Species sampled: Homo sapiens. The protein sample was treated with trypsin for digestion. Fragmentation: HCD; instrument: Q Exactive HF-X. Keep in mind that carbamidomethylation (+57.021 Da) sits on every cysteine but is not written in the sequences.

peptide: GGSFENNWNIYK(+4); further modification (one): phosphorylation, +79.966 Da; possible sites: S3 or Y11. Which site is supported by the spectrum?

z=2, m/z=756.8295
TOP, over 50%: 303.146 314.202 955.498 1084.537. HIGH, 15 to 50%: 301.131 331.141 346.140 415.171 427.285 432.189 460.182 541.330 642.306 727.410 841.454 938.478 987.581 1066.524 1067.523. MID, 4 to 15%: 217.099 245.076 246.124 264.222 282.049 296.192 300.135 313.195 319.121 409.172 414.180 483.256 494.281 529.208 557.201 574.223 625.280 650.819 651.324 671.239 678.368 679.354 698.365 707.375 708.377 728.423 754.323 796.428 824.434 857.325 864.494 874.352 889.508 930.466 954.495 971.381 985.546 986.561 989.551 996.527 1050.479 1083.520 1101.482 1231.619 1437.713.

The modification must be on S3, not on Y11, to fit y2 at 314.202, y7 at 955.498 and y8 at 1084.537. The modification resides on S3; written in full, GGS(ph)FENNWNIYK(+4).

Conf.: secure
Marked peaks:
b3 282.049
y2-H2O 296.192
internal NW 301.131
y2 314.202
b4-H3PO4 331.141
internal NNW 415.171
y3 427.285
b5-H3PO4 460.182
y4 541.330
b6-H3PO4 574.223
y10-H3PO4²⁺ 650.819
y10-H3PO4²⁺ isotope 651.324
y5 727.410
y6-NH3 824.434
y6 841.454
b8-H3PO4 874.352
y7-NH3 938.478
y7 955.498
y8-H2O 1066.524
y8-NH3 1067.523
y8 1084.537
b10-H3PO4 1101.482
y9 1231.619